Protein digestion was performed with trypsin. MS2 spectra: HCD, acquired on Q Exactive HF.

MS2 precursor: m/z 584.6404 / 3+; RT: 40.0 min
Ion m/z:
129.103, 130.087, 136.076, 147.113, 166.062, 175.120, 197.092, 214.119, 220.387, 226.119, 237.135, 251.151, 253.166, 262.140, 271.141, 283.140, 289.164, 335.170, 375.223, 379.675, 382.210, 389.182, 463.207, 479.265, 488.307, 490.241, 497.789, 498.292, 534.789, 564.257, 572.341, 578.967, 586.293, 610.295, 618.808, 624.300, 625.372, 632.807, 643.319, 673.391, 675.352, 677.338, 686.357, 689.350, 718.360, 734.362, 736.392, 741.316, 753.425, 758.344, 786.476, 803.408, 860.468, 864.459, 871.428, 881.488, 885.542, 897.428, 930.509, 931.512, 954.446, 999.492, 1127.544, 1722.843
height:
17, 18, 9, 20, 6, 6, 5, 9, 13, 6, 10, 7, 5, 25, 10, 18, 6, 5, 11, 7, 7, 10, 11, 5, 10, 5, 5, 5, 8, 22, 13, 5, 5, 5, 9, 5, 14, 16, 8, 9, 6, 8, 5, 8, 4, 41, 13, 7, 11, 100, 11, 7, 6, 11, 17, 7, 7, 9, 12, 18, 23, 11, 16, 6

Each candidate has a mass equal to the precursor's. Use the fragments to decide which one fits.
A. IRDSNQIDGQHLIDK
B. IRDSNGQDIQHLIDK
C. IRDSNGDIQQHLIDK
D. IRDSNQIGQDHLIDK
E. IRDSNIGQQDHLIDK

Answer: C
Compare the matched b and y ions: 12 for A, 13 for B, 18 for C, 10 for D and 10 for E.

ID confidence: confident, 99%
Peak labels: 129.10 y1-H2O, 130.09 y1-NH3, 147.11 y1, 251.15 int(HL), 253.17 b2-NH3, 262.14 y2, 375.22 y3, 379.68 b7++, 479.27 int(HLID), 488.31 y4, 497.79 y8++, 498.29 y8++ 13C, 578.97 parent-NH3+++, 586.29 b5, 624.30 b11-NH3++, 625.37 y5, 632.81 b11++, 643.32 b6, 675.35 y12-H2O++, 689.35 b12++, 736.39 y6-NH3, 741.32 b7-NH3, 753.43 y6, 758.34 b7, 803.41 b14++, 864.46 y7-NH3, 871.43 b8, 881.49 y7, 999.49 b9, 1127.54 b10